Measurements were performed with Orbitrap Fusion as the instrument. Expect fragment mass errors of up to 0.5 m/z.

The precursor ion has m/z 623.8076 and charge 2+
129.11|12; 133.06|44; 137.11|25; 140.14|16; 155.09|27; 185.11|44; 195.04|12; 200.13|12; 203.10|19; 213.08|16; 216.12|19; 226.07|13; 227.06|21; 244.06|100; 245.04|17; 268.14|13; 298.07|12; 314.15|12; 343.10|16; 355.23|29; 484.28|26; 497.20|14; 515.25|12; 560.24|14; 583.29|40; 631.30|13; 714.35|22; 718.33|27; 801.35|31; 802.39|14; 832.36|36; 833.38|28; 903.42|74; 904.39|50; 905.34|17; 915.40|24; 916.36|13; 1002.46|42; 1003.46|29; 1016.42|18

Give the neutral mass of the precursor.
1245.601 Da. Working: subtract the proton mass 1.00728 from the m/z, then multiply by 2.

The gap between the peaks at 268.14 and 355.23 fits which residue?
A residue mass of 87.03, that of serine (S), matches the observed gap of 87.09.

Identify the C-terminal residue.
Lysine, symbol K.

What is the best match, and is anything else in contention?
ETTNSMVESIK[Label:13C(6)15N(2)] (prob. 0.99)

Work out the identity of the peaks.
137.11: y1-H2O+
155.09: y1+
203.10: a2+
213.08: b2-H2O+
268.14: y2+
314.15: b3-H2O+
355.23: y3+
484.28: y4+
515.25: b5-H2O+
583.29: y5+
714.35: y6+
801.35: y7+
802.39: y7+ 13C
915.40: y8+
916.36: y8+ 13C
1016.42: y9+

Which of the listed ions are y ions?
y1, y2, y3, y4, y5, y6, y7, y8 and y9.

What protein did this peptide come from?
Oxysterol-binding protein-related protein 9 (OSBPL9, Q96SU4), residues 161 to 171.

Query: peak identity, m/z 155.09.
The identity of the m/z 155.09 peak is y1+: the last residue (K), charge 1+.